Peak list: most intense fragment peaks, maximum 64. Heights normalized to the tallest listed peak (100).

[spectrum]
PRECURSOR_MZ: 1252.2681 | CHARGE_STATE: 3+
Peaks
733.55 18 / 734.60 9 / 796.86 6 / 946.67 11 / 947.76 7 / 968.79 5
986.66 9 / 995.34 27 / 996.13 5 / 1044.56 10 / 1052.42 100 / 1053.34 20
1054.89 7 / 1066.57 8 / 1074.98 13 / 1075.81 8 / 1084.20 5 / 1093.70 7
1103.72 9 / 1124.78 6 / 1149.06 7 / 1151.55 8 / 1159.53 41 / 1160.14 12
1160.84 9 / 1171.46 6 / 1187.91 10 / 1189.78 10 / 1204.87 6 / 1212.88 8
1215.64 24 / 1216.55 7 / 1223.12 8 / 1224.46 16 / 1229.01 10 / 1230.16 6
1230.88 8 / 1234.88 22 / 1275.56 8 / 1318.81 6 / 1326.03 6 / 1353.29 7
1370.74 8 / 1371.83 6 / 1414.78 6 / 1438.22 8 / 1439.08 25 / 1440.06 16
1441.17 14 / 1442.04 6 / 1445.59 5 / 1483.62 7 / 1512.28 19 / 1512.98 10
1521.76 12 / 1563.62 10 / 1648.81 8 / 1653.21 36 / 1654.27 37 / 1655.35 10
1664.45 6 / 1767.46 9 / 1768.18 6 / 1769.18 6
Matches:
#1 QLPYLVGNVVEILDVNPEDEAEEDGANVDLDSQR (probable)
Modified residues: none | Precursor error: -0.9 ppm | Explained intensity: 43% | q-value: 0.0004 | Source protein: AAA+ ATPase domain-containing protein (SELMODRAFT_180681, D8QPI5) | Position in protein: 65-98 | Species: Selaginella moellendorffii | Measured neutral mass: 3753.782 Da
What each peak is:
y(6)+	733.55
y(6)+ isotope	734.60
y(8)+	946.67
y(8)+ isotope	947.76
y(18)++	995.34
y(19)++	1052.42
b(19)++	1054.89
y(11)+	1189.78
b(11)+	1212.88
y(22)++	1215.64
y(12)+	1318.81
b(12)+	1326.03
b(13)+	1439.08
b(13)+ isotope	1440.06
b(15)+	1653.21
b(15)+ isotope	1654.27

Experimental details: Species of origin: Selaginella moellendorffii. Recorded for this sample: run type: fraction series; material: green tissue; extract: native protein extract, size exclusion chromatography; fraction: SEC fraction 05. The proteins underwent trypsin digestion. The mass spectrometer used for acquisition was Orbitrap Fusion Lumos. Fragment masses are of low resolution, good to about 0.5 m/z.